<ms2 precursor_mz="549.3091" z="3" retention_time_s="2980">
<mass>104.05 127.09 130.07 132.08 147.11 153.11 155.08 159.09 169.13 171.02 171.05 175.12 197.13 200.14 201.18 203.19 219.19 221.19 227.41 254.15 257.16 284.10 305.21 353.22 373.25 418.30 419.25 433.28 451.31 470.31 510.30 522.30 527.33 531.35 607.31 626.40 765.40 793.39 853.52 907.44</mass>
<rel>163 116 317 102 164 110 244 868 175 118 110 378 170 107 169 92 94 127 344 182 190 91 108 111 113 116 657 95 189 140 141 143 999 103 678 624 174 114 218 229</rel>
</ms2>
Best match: [iTRAQ8plex]-NMGWNLVGPVVR
Probability correct: 99%
Monoisotopic mass: 1644.9077 Da; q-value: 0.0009
Peaks accounted for: 175.12 y1 +R, 373.25 y3 +VV, 470.31 y4 +P, 527.33 y5 +G, 626.40 y6 +V, 853.52 y8 +NL, 419.25 b1 +[iTRAQ8plex]-N, 607.31 b3 +MG, 793.39 b4 +W, 907.44 b5 +N, 257.16 y2-NH3, 510.30 y5-NH3, 522.30 a2, 765.40 a4, 127.09 internal-GP-CO, 155.08 internal-GP, 169.13 internal-PV-CO, 197.13 internal-PV, 254.15 internal-VGP, 353.22 internal-VGPV, 104.05 imm(M), 159.09 imm(W), 305.21 cleaved tag

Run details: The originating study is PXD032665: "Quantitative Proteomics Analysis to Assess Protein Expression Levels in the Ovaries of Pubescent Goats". Organism of origin: Capra hircus. Conditions of this sample: strain: Anhui white goat; material: ovary; itraq mix: prepubertal and pubertal ovaries. Peptides were generated by digestion with trypsin. Instrument for these spectra: Q Exactive HF.